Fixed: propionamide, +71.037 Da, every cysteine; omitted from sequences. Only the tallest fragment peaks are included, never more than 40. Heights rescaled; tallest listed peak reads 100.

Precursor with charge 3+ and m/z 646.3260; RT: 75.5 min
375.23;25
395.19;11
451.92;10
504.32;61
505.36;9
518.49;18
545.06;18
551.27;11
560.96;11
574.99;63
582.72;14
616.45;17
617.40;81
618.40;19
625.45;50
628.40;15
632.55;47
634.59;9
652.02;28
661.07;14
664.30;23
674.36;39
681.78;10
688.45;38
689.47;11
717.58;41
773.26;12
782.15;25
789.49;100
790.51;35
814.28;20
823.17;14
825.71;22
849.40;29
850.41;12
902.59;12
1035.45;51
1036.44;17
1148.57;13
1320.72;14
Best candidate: YEEELGQWITAIESIR
Match confidence: confident
PTMs: none
Molecular formula: C87H133N21O29
Calculated monoisotopic mass: 1935.9578 Da
Precursor error: -0.8 ppm
Share of listed intensity explained: 85%
Order not shown by the fragments: Y1-E2, G6-Q7, I15-R16
Marked peaks: y_3 = 375.23, y_4 = 504.32, y_5 = 617.40, y_6 = 688.45, y_7 = 789.49, y_7++ = 395.19, y_8 = 902.59, y_8++ = 451.92, y_9++ = 545.06, y_14++ = 823.17, b_4 = 551.27, b_5 = 664.30, b_7 = 849.40, b_8 = 1035.45, b_8++ = 518.49, b_9 = 1148.57, b_9++ = 574.99, b_10++ = 625.45, b_11 = 1320.72, b_11++ = 661.07, b_12++ = 717.58, b_13++ = 782.15, b_14++ = 825.71, y_11-H2O++ = 628.40, b_10-H2O++ = 616.45, b_11-H2O++ = 652.02, y_4 iso1 = 505.36, y_5 iso1 = 618.40, y_6 iso1 = 689.47, y_7 iso1 = 790.51, b_7 iso1 = 850.41, b_8 iso1 = 1036.44

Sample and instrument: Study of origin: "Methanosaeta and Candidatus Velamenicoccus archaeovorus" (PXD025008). Sample conditions: run type: fraction series; organism: Methanosaeta and Candidatus Velamenicoccus archaeovorus (enrichment culture); material: cells; medium: methanogenic medium with limonene as carbon source; extract: 10 000 S pellet (10kS cells); fraction: gel slice 04. Enzyme: trypsin. The measurements used LTQ Orbitrap Velos as the mass spectrometer and CID for fragmentation. Fragment m/z values are accurate only to about 0.5.